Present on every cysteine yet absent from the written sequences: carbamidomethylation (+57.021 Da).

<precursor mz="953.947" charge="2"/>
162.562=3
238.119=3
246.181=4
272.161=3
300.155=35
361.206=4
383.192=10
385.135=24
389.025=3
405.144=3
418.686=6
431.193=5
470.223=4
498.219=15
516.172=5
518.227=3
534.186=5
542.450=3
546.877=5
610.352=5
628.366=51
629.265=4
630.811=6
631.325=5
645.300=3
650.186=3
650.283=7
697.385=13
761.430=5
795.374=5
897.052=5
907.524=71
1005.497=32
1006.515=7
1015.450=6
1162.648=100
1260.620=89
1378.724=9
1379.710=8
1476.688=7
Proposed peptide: ADIMSEPSAPIS[Phospho]PGLDVK
Posterior probability: 99%
Could also be: nothing close
PTMs: phosphorylation on S12
Molecular formula: C79H132N19O31PS
Bonds covered: 9 of 17
Protein: Uncharacterized protein LOC113116427 (LOC113116427, A0A6P6R3P4)
Position in protein: 657-674
Precursor neutral mass: 1905.879 Da
Stretches of unproven order: A1-I3, P7-A9, P10-I11, P13-L15, V17-K18
Peak assignments: 246.181 y2+; 272.161 a3+; 300.155 b3+; 361.206 y3+; 383.192 internal-PGLD; 431.193 b4+; 518.227 b5+; 610.352 y6-H2O+; 628.366 y6+; 629.265 b6-H2O+; 630.811 y12++; 645.300 internal-PIS[Phospho]PGL; 697.385 y7-H3PO4+; 795.374 y7+; 907.524 y9-H3PO4+; 1005.497 y9+; 1162.648 y12-H3PO4+; 1260.620 y12+; 1378.724 y14-H3PO4+; 1476.688 y14+

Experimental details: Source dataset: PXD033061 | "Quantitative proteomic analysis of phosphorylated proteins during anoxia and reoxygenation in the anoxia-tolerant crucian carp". The sample material stems from Carassius carassius. The sample: material: brain; extract: phosphopeptides (TiO2 enrichment). Enzyme used for proteolysis: trypsin. The spectra were recorded on Q Exactive.